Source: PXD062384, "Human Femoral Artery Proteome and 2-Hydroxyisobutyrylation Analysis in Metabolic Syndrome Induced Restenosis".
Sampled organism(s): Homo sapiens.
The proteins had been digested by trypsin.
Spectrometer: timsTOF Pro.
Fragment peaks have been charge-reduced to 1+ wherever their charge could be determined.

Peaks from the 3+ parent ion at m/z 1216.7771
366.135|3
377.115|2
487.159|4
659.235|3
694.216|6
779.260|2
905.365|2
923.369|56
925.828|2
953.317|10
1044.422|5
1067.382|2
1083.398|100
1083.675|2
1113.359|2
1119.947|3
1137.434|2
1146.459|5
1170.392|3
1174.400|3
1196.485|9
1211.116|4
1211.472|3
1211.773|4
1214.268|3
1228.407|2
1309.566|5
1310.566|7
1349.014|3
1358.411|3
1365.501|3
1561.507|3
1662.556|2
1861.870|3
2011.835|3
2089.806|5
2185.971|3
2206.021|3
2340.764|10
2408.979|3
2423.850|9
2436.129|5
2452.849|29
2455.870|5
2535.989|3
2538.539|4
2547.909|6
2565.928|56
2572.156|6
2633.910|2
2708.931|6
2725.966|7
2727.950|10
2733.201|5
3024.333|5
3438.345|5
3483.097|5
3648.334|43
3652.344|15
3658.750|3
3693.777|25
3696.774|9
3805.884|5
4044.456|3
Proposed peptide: C[Cysteinyl]VENEC[Carbamidomethyl]VC[Carbamidomethyl]DEGFTGEDC[Carbamidomethyl]SELIC[Carbamidomethyl]PNDC[Carbamidomethyl]FDR
Chance of being right: 35%
Competing matches: anything else - 65%
Precursor neutral mass: 3647.309 Da
Annotation: 1083.398 y8, 923.369 y7, 2565.928 b21, 3648.334 precursor, 2452.849 b20, 953.317 b7, 1196.485 y9, 1310.566 y10 isotope, 2725.966 b22, 2547.909 b21-H2O, 2708.931 b22-NH3, 694.216 b5, 1044.422 y17 2+, 1309.566 y10, 1146.459 y19 2+, 1211.116 precursor-NH3 3+, 487.159 int. C[Carbamidomethyl]PND, 2535.989 y21, 1561.507 b12, 1113.359 b8, 377.115 int. C[Carbamidomethyl]SE, 1137.434 y19-H2O 2+, 905.365 y7-H2O, 1662.556 b13